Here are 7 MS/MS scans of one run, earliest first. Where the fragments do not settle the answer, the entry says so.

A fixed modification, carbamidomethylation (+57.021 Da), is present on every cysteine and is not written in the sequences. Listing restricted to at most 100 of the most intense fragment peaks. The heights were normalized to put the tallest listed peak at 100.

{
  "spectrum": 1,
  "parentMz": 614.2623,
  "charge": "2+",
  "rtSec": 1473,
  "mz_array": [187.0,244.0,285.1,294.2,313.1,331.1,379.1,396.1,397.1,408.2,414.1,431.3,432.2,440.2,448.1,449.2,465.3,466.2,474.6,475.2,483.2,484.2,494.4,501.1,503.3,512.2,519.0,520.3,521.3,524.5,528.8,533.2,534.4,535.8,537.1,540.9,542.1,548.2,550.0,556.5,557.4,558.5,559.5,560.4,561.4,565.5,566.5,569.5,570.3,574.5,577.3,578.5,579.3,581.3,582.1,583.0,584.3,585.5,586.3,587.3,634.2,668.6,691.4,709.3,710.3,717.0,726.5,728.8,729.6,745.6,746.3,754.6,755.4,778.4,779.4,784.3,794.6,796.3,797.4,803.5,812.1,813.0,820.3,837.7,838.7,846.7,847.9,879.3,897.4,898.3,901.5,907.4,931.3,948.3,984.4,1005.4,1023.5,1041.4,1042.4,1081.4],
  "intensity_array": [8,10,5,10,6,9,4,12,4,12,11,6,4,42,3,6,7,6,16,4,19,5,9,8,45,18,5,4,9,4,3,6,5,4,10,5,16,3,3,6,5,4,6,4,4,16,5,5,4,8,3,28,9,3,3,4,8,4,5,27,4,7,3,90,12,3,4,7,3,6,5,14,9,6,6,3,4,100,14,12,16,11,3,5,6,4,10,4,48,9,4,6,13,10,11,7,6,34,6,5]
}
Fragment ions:
- 294.2: y2 +FK
- 408.2: y3 +N
- 537.1: y4 +E
- 709.3: y6 +N(deam)G
- 796.3: y7 +S
- 897.4: y8 +T
- 984.4: y9 +S
- 1041.4: y10 +G
- 521.3: y10^2+
- 187.0: b2 +GE
- 244.0: b3 +G
- 331.1: b4 +S
- 432.2: b5 +T
- 634.2: b7 +SN(deam)
- 820.3: b9 +GE
- 1081.4: b11 +NF
- 778.4: y7-18
- 879.3: y8-18
- 440.2: y8-18^2+
- 1023.5: y10-18
- 512.2: y10-18^2+
- 313.1: b4-18
- 414.1: b5-18
- 501.1: b6-18
- 710.3: y6 isotope
- 797.4: y7 isotope
- 898.3: y8 isotope
- 1042.4: y10 isotope
Candidates, best first:
  GEGSTSN(deam)GENFK	98%
Mods: deamidation on N7; Theoretical neutral mass: 1226.5051 Da; Source protein: Probable transcriptional regulatory protein mhp472 (mhp472, Q9RGC3); Stretches of unproven order: G1-E2

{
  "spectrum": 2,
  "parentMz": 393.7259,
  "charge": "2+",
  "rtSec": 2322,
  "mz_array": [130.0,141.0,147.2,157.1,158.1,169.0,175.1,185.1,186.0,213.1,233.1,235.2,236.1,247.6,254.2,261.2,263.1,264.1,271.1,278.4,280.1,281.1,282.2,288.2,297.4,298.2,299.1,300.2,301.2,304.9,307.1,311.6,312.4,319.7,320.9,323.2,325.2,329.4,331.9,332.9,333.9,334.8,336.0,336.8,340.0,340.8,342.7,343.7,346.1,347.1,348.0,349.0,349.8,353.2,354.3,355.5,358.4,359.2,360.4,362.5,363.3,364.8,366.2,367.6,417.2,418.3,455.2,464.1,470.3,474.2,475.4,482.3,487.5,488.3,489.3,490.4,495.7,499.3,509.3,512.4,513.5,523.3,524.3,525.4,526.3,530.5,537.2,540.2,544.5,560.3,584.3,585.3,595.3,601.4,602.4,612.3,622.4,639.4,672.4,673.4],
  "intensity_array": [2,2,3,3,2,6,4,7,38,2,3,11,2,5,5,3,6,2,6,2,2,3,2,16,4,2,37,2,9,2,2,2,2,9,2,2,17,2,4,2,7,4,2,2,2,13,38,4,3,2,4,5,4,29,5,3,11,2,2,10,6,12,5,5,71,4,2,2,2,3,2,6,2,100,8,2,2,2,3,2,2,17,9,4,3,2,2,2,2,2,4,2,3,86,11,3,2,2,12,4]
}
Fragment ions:
- 175.1: y1 +R
- 288.2: y2 +I
- 417.2: y3 +E
- 488.3: y4 +A
- 601.4: y5 +L
- 301.2: y5^2+
- 358.4: y6^2+ +N
- 186.0: b2 +AN
- 299.1: b3 +L
- 499.3: b5 +AE
- 612.3: b6 +I
- 157.1: y1-18
- 169.0: b2-17
- 353.2: b4-17
- 595.3: b6-17
- 354.3: b4-17 isotope
- 418.3: y3 isotope
- 489.3: y4 isotope
- 602.4: y5 isotope
Candidates, best first:
  ANLAEIR	98%
Mods: none; Theoretical neutral mass: 785.4396 Da; Source protein: Leucine--tRNA ligase (leuS, Q5ZZP0); Stretches of unproven order: none

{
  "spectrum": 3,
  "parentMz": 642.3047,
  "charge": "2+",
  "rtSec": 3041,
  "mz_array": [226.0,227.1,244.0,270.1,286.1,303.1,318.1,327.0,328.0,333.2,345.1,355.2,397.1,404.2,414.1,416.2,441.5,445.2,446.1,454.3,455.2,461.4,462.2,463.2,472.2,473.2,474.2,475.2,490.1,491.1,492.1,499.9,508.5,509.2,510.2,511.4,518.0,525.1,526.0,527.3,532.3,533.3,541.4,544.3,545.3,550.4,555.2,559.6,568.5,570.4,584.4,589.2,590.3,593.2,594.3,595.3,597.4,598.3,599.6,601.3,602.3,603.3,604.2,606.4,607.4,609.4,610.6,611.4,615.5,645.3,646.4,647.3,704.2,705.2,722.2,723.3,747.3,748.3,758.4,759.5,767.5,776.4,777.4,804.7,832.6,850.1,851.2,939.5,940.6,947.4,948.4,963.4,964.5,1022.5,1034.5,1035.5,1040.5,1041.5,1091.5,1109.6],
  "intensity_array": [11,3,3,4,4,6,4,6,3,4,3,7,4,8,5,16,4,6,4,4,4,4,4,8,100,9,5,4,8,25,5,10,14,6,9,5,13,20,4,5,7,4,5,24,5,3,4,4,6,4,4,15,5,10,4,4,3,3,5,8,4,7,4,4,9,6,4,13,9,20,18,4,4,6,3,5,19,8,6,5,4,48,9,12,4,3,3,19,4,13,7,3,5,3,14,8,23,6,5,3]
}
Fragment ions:
- 303.1: y2 +QR
- 416.2: y3 +L
- 544.3: y4 +Q
- 645.3: y5 +T
- 776.4: y6 +M
- 939.5: y7 +Y
- 1040.5: y8 +T
- 244.0: b2 +QD
- 345.1: b3 +T
- 1109.6: b9
- 286.1: y2-17
- 758.4: y6-18
- 1022.5: y8-18
- 226.0: b2-18
- 327.0: b3-18
- 490.1: b4-18
- 491.1: b4-17
- 722.2: b6-18
- 723.3: b6-17
- 963.4: b8-18
- 1091.5: b9-18
- 492.1: b4-17 isotope
- 545.3: y4 isotope
- 777.4: y6 isotope
- 940.6: y7 isotope
- 1041.5: y8 isotope
Candidates, best first:
  QDTYMTQLQR	99%
Mods: none; Theoretical neutral mass: 1282.5976 Da; Source protein: Pyruvate dehydrogenase E1 component subunit alpha (pdhA, Q601D7); Specificity: one end was not made by the enzyme; Stretches of unproven order: Q1-D2

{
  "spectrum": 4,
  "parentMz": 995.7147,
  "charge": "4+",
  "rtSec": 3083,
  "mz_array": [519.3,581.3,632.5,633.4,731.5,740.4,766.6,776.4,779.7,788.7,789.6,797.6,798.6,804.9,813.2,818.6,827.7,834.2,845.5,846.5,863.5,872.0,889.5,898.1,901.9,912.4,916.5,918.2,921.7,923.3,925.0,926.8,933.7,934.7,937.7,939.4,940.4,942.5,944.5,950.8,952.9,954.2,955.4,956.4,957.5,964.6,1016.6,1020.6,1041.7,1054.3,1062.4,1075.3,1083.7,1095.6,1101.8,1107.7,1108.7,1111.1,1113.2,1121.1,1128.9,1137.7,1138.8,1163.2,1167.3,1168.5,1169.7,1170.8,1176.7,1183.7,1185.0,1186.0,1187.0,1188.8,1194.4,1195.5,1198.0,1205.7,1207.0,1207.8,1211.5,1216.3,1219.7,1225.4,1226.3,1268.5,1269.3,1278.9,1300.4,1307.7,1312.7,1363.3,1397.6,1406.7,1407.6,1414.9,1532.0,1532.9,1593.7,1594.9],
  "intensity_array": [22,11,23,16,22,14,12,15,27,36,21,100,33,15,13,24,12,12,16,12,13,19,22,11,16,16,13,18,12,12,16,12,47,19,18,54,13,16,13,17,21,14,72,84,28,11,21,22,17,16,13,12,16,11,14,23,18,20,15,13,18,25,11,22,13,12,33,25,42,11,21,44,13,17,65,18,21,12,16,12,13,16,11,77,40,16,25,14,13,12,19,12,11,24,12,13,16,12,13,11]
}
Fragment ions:
- 519.3: y4
- 632.5: y5 +L
- 731.5: y6 +V
- 818.6: y7 +S
- 933.7: y8 +N(deam)
- 1020.6: y9 +S
- 1107.7: y10 +S
- 797.6: y15^2+
- 1062.4: y20^2+
- 1176.7: y22^2+ +QT
- 1225.4: y23^2+ +P
- 845.5: b8
- 1169.7: b11 +QPV
- 1137.7: b22^2+
- 1194.4: b23^2+ +L
- 934.7: y8 isotope
- 1108.7: y10 isotope
- 1170.8: b11 isotope
Candidates, best first:
  GQSQSQQTQPVSTSSPQTSQNSLPNSTSSSN(deam)SVLENEK	85%
  something else	15%
Mods: deamidation on N31; Theoretical neutral mass: 3978.8162 Da; Source protein: Protein p102 (P102, Q601M0); Stretches of unproven order: G1-T8, Q9-V11, S12-S15, Q17-T18, S19-S22, P24-S28, E35-K38

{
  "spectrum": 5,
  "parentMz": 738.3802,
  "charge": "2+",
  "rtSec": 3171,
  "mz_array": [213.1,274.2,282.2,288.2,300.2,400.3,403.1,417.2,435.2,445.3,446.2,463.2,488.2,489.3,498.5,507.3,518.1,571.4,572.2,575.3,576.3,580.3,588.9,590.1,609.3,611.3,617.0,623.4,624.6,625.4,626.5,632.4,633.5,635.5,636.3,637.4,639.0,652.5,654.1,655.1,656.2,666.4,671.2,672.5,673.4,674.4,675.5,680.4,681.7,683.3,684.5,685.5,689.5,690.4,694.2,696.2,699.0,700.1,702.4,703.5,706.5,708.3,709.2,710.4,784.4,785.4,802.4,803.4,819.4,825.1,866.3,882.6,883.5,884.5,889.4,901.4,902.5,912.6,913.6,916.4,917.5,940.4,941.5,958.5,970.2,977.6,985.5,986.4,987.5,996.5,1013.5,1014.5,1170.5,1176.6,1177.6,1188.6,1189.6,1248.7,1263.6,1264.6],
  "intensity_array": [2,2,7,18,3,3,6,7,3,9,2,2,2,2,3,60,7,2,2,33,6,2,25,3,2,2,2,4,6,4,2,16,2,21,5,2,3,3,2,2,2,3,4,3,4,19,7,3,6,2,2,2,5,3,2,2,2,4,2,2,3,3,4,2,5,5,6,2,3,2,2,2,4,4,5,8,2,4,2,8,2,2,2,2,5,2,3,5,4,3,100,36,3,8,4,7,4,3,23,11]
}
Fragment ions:
- 288.2: y2 +IR
- 403.1: y3 +D
- 575.3: y5 +GN(deam)
- 916.4: y8 +NQV
- 1013.5: y9 +P
- 507.3: y9^2+
- 1176.6: y10 +Y
- 588.9: y10^2+
- 1263.6: y11 +S
- 632.4: y11^2+
- 300.2: b3 +IVS
- 463.2: b4 +Y
- 901.4: b8
- 958.5: b9 +G
- 1188.6: b11 +N(deam)D
- 996.5: y9-17
- 282.2: b3-18
- 445.3: b4-18
- 883.5: b8-18
- 940.4: b9-18
- 1170.5: b11-18
- 435.2: a4
- 674.4: y6 or b6
- 446.2: b4-18 isotope
- 576.3: y5 isotope
- 902.5: b8 isotope
- 917.5: y8 isotope
- 1014.5: y9 isotope
- 1177.6: y10 isotope
- 1189.6: b11 isotope
- 1264.6: y11 isotope
Candidates, best first:
  IVSYPNQVGN(deam)DIR	98%
Mods: deamidation on N10; Theoretical neutral mass: 1474.7416 Da; Source protein: DUF1410 domain-containing protein (mhp447, Q600K8); Stretches of unproven order: I1-V2, N6-V8, I12-R13

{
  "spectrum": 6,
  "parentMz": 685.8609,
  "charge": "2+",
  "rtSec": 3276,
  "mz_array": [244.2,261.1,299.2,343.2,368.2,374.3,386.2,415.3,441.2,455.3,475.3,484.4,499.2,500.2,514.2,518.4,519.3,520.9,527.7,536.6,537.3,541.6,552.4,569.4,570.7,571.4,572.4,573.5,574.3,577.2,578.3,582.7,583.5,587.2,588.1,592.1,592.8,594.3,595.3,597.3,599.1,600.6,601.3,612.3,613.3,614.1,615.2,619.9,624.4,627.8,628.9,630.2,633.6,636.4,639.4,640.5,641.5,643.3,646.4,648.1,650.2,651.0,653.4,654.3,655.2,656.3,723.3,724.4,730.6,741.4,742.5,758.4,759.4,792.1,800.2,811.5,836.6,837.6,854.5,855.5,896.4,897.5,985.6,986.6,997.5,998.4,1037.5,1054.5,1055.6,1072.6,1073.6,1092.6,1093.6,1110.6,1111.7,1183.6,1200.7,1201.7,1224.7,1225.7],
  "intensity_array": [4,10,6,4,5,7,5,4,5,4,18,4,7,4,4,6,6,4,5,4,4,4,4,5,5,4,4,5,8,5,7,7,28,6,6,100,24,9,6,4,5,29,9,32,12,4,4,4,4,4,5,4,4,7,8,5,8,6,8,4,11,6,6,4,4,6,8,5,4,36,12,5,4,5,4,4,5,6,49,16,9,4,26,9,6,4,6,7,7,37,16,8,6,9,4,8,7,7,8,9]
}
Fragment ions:
- 261.1: y2 +NK
- 374.3: y3 +L
- 475.3: y4 +T
- 612.3: y5 +H
- 741.4: y6 +E
- 854.5: y7 +I
- 985.6: y8 +M
- 1072.6: y9 +S
- 1200.7: y10 +Q
- 601.3: y10^2+
- 650.2: y11^2+ +V
- 299.2: b3 +AVQ
- 386.2: b4 +S
- 630.2: b6 +MI
- 896.4: b8 +EH
- 997.5: b9 +T
- 1110.6: b10 +L
- 1224.7: b11 +N
- 244.2: y2-17
- 594.3: y5-18
- 836.6: y7-18
- 1054.5: y9-18
- 1183.6: y10-17
- 592.1: y10-18^2+
- 641.5: y11-18^2+
- 368.2: b4-18
- 1092.6: b10-18
- 742.5: y6 isotope
- 855.5: y7 isotope
- 897.5: b8 isotope
- 986.6: y8 isotope
- 998.4: b9 isotope
- 1073.6: y9 isotope
- 1111.7: b10 isotope
- 1201.7: y10 isotope
Candidates, best first:
  AVQSMIEHTLNK	99%
Mods: none; Theoretical neutral mass: 1369.7024 Da; Source protein: Chaperone protein DnaK (dnaK, Q49539); Specificity: one end was not made by the enzyme; Stretches of unproven order: none

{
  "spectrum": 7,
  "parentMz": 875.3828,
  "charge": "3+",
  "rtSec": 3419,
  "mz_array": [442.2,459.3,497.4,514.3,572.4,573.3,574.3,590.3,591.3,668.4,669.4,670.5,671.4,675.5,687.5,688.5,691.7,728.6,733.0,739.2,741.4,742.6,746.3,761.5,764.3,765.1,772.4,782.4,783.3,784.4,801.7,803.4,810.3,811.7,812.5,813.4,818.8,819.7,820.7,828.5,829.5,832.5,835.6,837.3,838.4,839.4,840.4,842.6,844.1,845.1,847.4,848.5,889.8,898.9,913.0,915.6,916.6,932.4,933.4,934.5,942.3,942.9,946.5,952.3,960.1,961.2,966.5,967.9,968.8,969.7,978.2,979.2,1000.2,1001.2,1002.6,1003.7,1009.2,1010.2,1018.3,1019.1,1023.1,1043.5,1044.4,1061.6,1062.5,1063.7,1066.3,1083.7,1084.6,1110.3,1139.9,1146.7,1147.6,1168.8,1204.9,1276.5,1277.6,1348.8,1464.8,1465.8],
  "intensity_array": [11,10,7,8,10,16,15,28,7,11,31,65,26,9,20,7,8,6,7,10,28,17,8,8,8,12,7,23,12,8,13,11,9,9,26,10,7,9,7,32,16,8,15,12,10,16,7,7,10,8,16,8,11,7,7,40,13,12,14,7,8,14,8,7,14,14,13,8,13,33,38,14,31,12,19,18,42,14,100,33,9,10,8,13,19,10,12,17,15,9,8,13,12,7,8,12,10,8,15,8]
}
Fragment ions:
- 670.5: y8
- 741.4: y9 +A
- 828.5: y10 +S
- 915.6: y11 +S
- 1002.6: y12 +S
- 1146.7: y14 +GS
- 1348.8: y16 +N(deam)S
- 782.4: y18^2+ +SQ
- 969.7: y21^2+ +NME
- 1018.3: y22^2+ +P
- 1083.7: y23^2+ +M
- 459.3: b4
- 590.3: b5 +M
- 932.4: b8 +PNM
- 1061.6: b9 +E
- 1276.5: b11 +SQ
- 898.9: b17^2+
- 978.2: b19^2+ +SA
- 1009.2: y22-18^2+
- 442.2: b4-17
- 1043.5: b9-18
- 933.4: b18-18^2+
- 573.3: b5-17 or y7
- 591.3: b5 isotope
- 671.4: y8 isotope
- 829.5: y10 isotope
- 916.6: y11 isotope
- 1277.6: b11 isotope
Candidates, best first:
  QAMQMPNMESQN(deam)SGSSSSAPAAAAAAK	80%
  QAMQMPNMESQ(deam)NSGSSSSAPAAAAAAK	10%
Source protein: P146 adhesin like-protein, p97 paralog (p146, Q5ZZM3)

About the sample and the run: The study covers Mesomycoplasma hyopneumoniae 232 and Mycoplasma feriruminatoris. Whole-proteome label-free shotgun comparison of a slow-growing mycoplasma (M. hyopneumoniae) and a fast-growing one (M. feriruminatoris) to study proteome features linked to growth rate. Cells of each species were grown in their own medium, lysed with urea or SDS buffer, with two biological replicates per condition and species. The sample: strain: 232; material: cells; medium: Hayflick medium without glucose with 0.5% sodium pyruvate; time: 48 h growth. Enzyme used for proteolysis: trypsin. Spectra were acquired by CID fragmentation; the instrument was LTQ Orbitrap Velos. The fragment scans are low resolution (about ±0.5 m/z).